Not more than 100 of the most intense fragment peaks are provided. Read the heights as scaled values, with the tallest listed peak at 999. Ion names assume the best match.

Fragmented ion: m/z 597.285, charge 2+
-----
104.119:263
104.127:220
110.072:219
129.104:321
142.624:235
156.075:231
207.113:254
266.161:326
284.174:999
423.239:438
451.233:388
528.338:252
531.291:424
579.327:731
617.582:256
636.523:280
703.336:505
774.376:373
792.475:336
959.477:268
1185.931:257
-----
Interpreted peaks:
531.291: y5
703.336: y7
774.376: y8
207.113: a2
Suggested sequence: AYGQAGDSTPAR, probable
Mods: none
Theoretical neutral mass: 1192.5473 Da
Cleavages seen: 3 of 11
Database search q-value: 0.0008
From protein: Regulator of replication initiation timing (SAMN02745219_02109, A0A1M6HV26)
Measured neutral mass: 1192.555 Da
Order taken from the database: A1-Q4, G6-D7, S8-R12

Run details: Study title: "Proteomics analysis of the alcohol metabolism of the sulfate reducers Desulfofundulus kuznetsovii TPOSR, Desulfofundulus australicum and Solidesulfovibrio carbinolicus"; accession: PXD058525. The sample: material: cells; genotype: wild type; treatment: electron donor: methanol; dose: 20 mM; medium: sulfate basal medium with cobalt and vitamin B12; time: mid-exponential phase. The peptides result from digestion with trypsin. Spectra were acquired by HCD fragmentation; the instrument was Orbitrap Exploris 480.